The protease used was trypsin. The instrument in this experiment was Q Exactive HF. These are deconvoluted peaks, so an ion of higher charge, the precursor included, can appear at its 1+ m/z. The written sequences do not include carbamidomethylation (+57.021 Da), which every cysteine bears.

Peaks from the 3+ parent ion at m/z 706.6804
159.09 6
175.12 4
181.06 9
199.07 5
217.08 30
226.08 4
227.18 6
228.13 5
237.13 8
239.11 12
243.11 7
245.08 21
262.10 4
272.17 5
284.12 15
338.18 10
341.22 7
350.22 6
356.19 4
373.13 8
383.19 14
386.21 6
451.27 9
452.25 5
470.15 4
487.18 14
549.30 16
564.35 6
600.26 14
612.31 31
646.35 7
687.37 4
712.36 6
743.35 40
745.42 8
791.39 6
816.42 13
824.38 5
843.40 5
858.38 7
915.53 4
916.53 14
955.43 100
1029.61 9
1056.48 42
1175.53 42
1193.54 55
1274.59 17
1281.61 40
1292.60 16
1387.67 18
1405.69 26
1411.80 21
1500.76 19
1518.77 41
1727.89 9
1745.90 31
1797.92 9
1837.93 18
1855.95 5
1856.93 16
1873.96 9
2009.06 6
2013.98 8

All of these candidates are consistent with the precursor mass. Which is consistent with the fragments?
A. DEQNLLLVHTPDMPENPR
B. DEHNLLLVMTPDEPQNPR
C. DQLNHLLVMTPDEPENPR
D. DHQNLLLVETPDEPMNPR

A fits best. Number of matched b and y ions: 18 for A, 5 for B, 4 for C and 7 for D.

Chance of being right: 0.99
Annotated peaks: 175.12 y1+, 217.08 a2+, 227.18 int LL, 228.13 int NL, 237.13 int VH, 239.11 int HT, 243.11 int QN, 245.08 b2+, 272.17 y2+, 338.18 int VHT, 341.22 int NLL, 350.22 int LVH, 356.19 int QNL, 373.13 b3+, 386.21 y3+, 451.27 int LVHT, 470.15 b4-NH3+, 487.18 b4+, 600.26 b5+, 612.31 y5+, 743.35 y6+, 858.38 y7+, 955.43 y8+, 1056.48 y9+, 1175.53 y10-H2O+, 1193.54 y10+, 1274.59 y11-H2O+, 1292.60 y11+, 1387.67 y12-H2O+, 1405.69 y12+, 1500.76 y13-H2O+, 1518.77 y13+, 1727.89 y15-H2O+, 1745.90 y15+, 1855.95 y16-H2O+, 1856.93 y16-NH3+, 1873.96 y16+